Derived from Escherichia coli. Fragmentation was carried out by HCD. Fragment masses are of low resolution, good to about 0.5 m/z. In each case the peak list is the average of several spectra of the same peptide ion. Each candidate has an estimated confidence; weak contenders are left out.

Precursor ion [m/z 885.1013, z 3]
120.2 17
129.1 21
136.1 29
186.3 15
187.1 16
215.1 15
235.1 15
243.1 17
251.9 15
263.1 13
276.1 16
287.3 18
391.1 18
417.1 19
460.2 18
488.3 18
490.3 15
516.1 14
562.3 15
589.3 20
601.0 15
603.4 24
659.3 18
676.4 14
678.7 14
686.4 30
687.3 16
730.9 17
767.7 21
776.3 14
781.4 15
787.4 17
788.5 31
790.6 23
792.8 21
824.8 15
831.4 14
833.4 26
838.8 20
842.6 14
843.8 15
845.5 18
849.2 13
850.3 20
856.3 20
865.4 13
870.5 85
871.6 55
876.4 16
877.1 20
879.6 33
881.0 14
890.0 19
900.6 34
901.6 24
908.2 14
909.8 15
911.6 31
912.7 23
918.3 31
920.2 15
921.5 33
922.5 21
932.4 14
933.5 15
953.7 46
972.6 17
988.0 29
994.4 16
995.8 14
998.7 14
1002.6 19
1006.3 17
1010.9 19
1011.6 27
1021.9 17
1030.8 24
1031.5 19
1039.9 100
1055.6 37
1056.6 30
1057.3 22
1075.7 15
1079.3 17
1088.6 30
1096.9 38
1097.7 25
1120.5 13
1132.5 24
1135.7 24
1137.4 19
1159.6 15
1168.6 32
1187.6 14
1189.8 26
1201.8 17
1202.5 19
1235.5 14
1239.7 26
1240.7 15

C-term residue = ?
K, lysine.

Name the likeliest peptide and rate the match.
* AGFDANGDAGEDFFAIGKPAVLQNTK 99%

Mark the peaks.
imm(F) 120.2
b2 or y1-H2O 129.1
b3 276.1
b4 391.1
y4 490.3
y5 603.4
y14²⁺ 767.7
y15²⁺ 824.8
y8 870.5
y8+i 871.6
b10 876.4
y17²⁺ 918.3
y18²⁺ 953.7
y9 998.7
y19²⁺ 1010.9
y20²⁺ 1039.9
y10 1055.6
y10+i 1056.6
y21²⁺ 1096.9
b12 1120.5
y11 1168.6
y23²⁺ 1189.8
y12 1239.7
y12+i 1240.7

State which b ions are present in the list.
b3, b4, b10 and b12.

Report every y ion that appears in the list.
y4, y5, y8, y9, y10, y11, y12, y14, y15, y17, y18, y19, y20, y21 and y23.

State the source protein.
Flagellar hook-associated protein 1 (flgK, P33235), residues 315 to 340.